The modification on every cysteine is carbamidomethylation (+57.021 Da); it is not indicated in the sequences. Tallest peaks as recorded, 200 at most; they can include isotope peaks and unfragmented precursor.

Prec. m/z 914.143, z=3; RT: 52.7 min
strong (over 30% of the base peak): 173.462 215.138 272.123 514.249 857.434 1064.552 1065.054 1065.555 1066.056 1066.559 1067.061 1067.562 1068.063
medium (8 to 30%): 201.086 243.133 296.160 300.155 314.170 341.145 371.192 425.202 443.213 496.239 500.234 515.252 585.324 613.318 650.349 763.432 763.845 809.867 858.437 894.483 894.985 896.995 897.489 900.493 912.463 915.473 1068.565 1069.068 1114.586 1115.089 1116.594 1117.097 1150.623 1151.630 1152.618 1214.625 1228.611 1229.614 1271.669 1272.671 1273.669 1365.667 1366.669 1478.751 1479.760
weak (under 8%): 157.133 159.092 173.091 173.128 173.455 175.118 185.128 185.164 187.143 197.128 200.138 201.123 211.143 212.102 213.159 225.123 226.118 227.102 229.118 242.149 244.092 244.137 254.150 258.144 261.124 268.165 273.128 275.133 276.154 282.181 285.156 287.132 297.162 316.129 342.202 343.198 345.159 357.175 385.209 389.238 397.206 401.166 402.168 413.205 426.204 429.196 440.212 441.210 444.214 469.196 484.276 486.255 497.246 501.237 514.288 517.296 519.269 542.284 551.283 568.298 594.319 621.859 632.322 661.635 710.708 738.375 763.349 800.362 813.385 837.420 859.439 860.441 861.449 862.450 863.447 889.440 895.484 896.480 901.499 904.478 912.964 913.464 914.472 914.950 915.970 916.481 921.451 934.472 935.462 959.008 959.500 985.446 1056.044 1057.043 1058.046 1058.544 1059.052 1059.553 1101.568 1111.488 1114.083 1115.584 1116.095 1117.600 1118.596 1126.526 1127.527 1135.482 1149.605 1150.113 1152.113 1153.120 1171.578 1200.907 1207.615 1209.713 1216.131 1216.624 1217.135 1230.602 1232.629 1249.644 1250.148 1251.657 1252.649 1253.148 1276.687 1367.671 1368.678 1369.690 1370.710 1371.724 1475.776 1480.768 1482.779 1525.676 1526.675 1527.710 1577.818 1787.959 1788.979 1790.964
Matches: {"EIAEAVPNEPLVLHGGSGIPQDQIEK": "99%"}
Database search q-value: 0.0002 | Order not fixed by the main ion series: E1-I2, P7-N8, P10-L11, G15-I19, P20-Q21, E25-K26
Fragment ions: a2 at 215.14, b2-H2O at 225.12, b2 at 243.13, b2 iso1 at 244.14, y2-H2O at 258.14, internal-AVP at 268.17, internal-AEA at 272.12, internal-AEA iso1 at 273.13, y2 at 276.15, b3-H2O at 296.16, b3-H2O iso1 at 297.16, internal-EAV at 300.16, b3 at 314.17, internal-PNE at 341.15, internal-DQI at 357.18, internal-QIE at 371.19, internal-IAEA at 385.21, y3 at 389.24, internal-EAVP at 397.21, b4-H2O at 425.20, b4-H2O iso1 at 426.20, internal-VPNE at 440.21, b4 at 443.21, b4 iso1 at 444.21, a5 at 486.26, b5-H2O at 496.24, b5-H2O iso1 at 497.25, b5 at 514.25, b5 iso1 at 515.25, y4 at 517.30, internal-PNEPL at 551.28, a6 at 585.32, b6 at 613.32, y5 at 632.32, internal-PNEPLV at 650.35, y7 at 857.43, y7 iso1 at 858.44, y7 iso2 at 859.44, y17++ at 894.48, y17++ iso1 at 894.99, y17++ iso2 at 895.48, y18++ at 959.01, y20-NH3++ at 1056.04, y20++ at 1064.55, y20++ iso1 at 1065.05, y20++ iso2 at 1065.56, y20++ iso3 at 1066.06, y21++ at 1114.08, y21++ iso1 at 1114.59, y21++ iso2 at 1115.09, y21++ iso3 at 1115.58, y22++ at 1149.61, y22++ iso1 at 1150.11, y22++ iso2 at 1150.62, y12 at 1228.61, y12 iso1 at 1229.61, y24++ at 1249.64, y24++ iso1 at 1250.15, y13 at 1365.67, y13 iso1 at 1366.67, y13 iso2 at 1367.67, y13 iso3 at 1368.68, precursor++ at 1370.71, y14 at 1478.75, y14 iso1 at 1479.76, y14 iso2 at 1480.77, y15 at 1577.82, y17 at 1787.96

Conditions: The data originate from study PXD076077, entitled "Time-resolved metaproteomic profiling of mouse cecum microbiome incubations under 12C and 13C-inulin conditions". Protease for the digest: trypsin. Run on Orbitrap Fusion, fragmented with HCD.